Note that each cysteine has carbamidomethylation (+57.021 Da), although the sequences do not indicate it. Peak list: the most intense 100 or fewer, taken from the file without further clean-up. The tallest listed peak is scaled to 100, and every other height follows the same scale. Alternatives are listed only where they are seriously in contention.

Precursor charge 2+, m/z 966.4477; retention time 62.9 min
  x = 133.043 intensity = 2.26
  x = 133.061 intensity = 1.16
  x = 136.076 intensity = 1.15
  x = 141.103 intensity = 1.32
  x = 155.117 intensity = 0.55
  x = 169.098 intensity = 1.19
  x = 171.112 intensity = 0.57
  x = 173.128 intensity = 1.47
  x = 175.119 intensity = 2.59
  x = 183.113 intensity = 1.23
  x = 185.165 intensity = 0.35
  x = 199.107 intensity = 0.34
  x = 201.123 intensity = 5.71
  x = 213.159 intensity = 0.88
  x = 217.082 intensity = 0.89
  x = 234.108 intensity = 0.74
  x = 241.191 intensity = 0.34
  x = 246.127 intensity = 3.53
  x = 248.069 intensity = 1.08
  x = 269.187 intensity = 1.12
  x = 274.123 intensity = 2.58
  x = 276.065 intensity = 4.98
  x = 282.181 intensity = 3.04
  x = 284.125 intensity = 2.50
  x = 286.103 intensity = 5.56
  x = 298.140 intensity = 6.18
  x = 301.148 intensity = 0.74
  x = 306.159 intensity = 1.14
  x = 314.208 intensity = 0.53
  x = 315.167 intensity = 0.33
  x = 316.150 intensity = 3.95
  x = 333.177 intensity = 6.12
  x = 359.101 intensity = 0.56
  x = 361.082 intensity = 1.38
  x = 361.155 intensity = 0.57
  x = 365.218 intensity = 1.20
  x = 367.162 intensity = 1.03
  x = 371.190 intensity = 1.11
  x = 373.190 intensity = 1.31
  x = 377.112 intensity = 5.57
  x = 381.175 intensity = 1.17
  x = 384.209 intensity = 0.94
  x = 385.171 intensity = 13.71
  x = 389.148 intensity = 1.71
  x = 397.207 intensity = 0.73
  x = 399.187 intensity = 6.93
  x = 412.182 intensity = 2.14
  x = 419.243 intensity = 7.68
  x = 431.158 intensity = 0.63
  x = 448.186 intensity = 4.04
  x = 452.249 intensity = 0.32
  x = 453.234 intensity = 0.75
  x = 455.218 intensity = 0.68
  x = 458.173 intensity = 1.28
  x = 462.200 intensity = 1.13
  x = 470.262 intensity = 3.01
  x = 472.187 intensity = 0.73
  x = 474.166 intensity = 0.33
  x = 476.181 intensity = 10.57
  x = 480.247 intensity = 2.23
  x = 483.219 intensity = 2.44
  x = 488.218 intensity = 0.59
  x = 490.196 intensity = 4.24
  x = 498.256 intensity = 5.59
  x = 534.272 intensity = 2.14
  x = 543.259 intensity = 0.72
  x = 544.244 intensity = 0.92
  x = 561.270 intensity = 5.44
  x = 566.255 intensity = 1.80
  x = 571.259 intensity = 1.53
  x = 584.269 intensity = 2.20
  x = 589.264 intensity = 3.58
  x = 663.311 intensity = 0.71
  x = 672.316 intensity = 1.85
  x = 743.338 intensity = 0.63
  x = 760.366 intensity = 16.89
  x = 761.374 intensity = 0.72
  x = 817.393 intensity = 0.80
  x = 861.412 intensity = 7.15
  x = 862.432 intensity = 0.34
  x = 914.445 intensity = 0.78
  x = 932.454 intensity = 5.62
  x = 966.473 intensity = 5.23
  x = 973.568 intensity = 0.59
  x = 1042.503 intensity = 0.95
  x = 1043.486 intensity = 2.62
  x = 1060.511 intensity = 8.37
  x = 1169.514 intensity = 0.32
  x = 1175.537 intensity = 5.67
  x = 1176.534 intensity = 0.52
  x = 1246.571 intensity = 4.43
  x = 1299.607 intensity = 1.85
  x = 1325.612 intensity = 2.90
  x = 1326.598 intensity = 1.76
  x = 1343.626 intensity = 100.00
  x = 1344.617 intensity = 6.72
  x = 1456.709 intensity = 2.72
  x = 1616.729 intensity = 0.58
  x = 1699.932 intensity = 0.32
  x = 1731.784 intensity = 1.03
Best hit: VTDCIPADQATPEDLMR
Estimated confidence: 99%
Runners-up: nothing close
Backbone bonds with an ion: 15 of 16
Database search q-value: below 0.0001
Stretches of unproven order: V1-T2
Annotated peaks: 1343.626 = y12, 760.366 = y6, 476.181 = b4, 1060.511 = y9, 419.243 = y3, 861.412 = y7, 399.187 = int(ATPE), 298.140 = b3-H2O, 201.123 = b2, 1175.537 = y10, 932.454 = y8, 377.112 = int(TDC), 561.270 = a5, 276.065 = int(DC), 1246.571 = y11, 490.196 = int(TDCI), 448.186 = a4, 316.150 = b3, 589.264 = b5, 246.127 = int(CI-CO), 282.181 = int(IPA), 1325.612 = y12-H2O, 1456.709 = y13, 1043.486 = y9-NH3, 175.119 = y1, 274.123 = int(CI), 284.125 = int(PAD), 483.219 = int(PADQA), 133.043 = imm(C(cam)), 584.269 = int(PADQAT), 412.182 = int(PADQ), 534.272 = y4, 672.316 = y12++, 1326.598 = y12-NH3, 389.148 = int(DCI), 571.259 = b5-H2O, 173.128 = a2, 141.103 = int(PA-CO), 458.173 = b4-H2O, 183.113 = b2-H2O, 169.098 = int(PA), 306.159 = y2, 248.069 = int(DC-CO), 1042.503 = y9-H2O, 217.082 = int(TD), 914.445 = y8-H2O, 301.148 = int(QAT), 397.207 = int(IPAD), 761.374 = y6 13C, 663.311 = y5, 743.338 = y6-NH3, 1616.729 = y14, 171.112 = int(TP-CO), 359.101 = int(TDC-H2O), 1176.534 = y10 13C, 199.107 = int(TP)

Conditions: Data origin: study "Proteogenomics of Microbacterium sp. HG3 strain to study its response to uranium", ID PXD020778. The specimen is from Microbacterium sp. Cleaved with trypsin. Mass spectrometer used: Q Exactive HF.